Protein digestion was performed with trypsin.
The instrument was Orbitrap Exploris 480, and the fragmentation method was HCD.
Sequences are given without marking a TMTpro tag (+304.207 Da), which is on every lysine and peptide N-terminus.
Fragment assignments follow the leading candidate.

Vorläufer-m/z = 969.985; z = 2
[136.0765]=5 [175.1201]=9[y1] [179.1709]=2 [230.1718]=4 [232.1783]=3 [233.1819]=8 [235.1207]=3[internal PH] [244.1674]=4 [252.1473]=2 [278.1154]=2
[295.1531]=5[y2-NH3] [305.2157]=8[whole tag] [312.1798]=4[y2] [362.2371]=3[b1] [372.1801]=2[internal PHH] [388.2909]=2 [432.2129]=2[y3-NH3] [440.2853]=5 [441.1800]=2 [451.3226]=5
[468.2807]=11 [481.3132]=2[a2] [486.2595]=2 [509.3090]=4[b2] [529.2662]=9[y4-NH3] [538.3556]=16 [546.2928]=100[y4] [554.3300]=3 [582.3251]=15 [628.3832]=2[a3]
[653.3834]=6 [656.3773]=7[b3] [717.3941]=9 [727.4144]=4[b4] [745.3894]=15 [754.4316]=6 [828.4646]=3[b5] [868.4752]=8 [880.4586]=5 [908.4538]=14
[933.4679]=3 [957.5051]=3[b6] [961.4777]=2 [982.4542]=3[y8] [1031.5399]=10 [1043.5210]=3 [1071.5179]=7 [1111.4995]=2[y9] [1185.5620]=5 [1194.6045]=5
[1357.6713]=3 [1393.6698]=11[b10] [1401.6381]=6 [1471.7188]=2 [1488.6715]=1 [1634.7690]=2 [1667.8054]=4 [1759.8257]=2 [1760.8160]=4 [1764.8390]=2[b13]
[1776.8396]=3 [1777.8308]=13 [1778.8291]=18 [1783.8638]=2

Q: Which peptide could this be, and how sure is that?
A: GFFATESSFDPHHR
Confidence: 99%
Likely co-fragmented peptide: YNYYYNTDSK/2 at m/z 970.00, with y1 451.3226, y2 538.3556, b2 582.3251, y3 653.3834, b3 745.3894, y4 754.4316, y5 868.4752, b4 908.4538, y6 1031.5399, b5 1071.5179, b6 1185.5620, y7 1194.6045, y8 1357.6713, b8 1401.6381, y9 1471.7188, b9 1488.6715